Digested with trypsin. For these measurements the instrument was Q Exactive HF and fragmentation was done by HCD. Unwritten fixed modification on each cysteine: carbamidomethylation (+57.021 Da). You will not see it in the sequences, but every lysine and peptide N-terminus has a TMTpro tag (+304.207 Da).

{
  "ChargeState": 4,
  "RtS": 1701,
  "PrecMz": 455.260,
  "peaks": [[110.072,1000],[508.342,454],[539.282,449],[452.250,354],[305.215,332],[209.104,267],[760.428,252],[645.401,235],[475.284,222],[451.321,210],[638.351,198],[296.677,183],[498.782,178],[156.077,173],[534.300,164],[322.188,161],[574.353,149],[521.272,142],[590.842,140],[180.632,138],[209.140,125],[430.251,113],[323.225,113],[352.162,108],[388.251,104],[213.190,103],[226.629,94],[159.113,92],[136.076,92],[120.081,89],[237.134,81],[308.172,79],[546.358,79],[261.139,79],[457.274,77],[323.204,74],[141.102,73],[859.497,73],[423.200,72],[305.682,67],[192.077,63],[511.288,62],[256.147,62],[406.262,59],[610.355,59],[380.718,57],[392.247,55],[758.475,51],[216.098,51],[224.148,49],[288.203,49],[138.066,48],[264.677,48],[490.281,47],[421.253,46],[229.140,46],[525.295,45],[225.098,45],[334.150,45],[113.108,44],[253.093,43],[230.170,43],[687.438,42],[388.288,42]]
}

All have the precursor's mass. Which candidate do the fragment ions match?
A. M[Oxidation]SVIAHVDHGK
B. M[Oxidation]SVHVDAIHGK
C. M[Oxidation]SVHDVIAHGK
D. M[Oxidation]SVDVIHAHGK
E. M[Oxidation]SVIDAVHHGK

A, peptide M[Oxidation]SVIAHVDHGK.

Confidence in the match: 99%
Peak identities:
451.321	y1 +K
508.342	y2 +G
645.401	y3 +H
323.204	y3(2+)
760.428	y4 +D
380.718	y4(2+)
859.497	y5 +V
430.251	y5(2+)
498.782	y6(2+) +H
534.300	y7(2+) +A
590.842	y8(2+) +I
452.250	b1 +M[Oxidation]
539.282	b2 +S
638.351	b3 +V
525.295	y7-H2O(2+)
475.284	b2-CH4SO
521.272	b2-H2O
574.353	b3-CH4SO
687.438	b4-CH4SO
758.475	b5-CH4SO
511.288	a2
610.355	a3
209.104	internal-AH
209.140	internal-HV-CO
225.098	internal-DH-CO
237.134	internal-HV
253.093	internal-DH
308.172	internal-AHV
322.188	internal-IAH
352.162	internal-HVD
421.253	internal-VIAH
423.200	internal-AHVD
110.072	imm H
305.215	cleaved tag